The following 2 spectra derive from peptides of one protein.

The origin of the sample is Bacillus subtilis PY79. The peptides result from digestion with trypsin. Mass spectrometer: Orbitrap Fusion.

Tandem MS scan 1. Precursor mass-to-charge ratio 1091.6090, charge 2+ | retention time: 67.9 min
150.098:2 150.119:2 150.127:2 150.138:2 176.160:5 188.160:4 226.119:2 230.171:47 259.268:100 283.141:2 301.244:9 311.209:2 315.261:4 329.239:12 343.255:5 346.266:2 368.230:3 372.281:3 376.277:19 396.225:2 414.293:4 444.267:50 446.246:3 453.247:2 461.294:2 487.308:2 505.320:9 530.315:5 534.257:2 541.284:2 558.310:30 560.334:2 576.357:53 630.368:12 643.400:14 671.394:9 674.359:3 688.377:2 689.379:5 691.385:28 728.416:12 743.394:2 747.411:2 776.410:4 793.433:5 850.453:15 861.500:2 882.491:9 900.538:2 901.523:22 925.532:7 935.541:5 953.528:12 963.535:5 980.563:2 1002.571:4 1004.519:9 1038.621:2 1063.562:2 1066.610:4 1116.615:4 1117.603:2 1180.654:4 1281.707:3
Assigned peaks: 376.28: y1, 505.32: y2, 576.36: y3, 691.39: y4, 901.52: y6, 1002.57: y7, 1116.62: y8, 329.24: b1, 444.27: b2, 558.31: b3, 671.39: b4, 728.42: b5, 882.49: b7, 953.53: b8, 1066.61: b9, 1180.65: b10, 1281.71: b11, 487.31: y2-H2O, 674.36: y4-NH3, 747.41: y13-H2O++, 541.28: b3-NH3, 301.24: a1, 530.32: a3, 643.40: a4, 925.53: a8, 1038.62: a9, 226.12: internal PGA, 283.14: internal GPGA, 453.25: internal PGAIN, 230.17: intact tag
Candidate: [+229.1629]-VN[+0.9840]NIGPGAINTPIN[+0.9840]AEK[+229.1629]
Match probability: 98%

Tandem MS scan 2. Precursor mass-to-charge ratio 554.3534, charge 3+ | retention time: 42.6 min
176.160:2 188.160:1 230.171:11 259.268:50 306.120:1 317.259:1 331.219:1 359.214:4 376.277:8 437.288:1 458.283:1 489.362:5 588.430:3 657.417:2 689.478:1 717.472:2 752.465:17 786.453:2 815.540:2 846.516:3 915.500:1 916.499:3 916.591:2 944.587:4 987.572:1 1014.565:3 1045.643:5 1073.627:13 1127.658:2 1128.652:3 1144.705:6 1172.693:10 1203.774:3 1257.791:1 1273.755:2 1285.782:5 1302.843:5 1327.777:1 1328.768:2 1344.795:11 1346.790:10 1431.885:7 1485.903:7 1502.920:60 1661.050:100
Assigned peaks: 376.28: y1, 489.36: y2, 588.43: y3, 717.47: y4, 846.52: y5, 1203.77: y6, 1302.84: y7, 359.21: b1, 458.28: b2, 815.54: b3, 944.59: b4, 1073.63: b5, 1172.69: b6, 1285.78: b7, 331.22: a1, 916.59: a4, 1144.71: a6, 1257.79: a7, 1661.05: prec, 230.17: intact tag
Candidate: [+229.1629]-EVK[+229.1629]EEVIK[+229.1629]
Match probability: 99%

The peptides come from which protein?
Glucose 1-dehydrogenase (gdh, P12310).

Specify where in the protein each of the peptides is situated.
EVKEEVIK (47-54), VNNIGPGAINTPINAEK (183-199).

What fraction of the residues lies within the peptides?
They cover 25 of 261 residues (10%).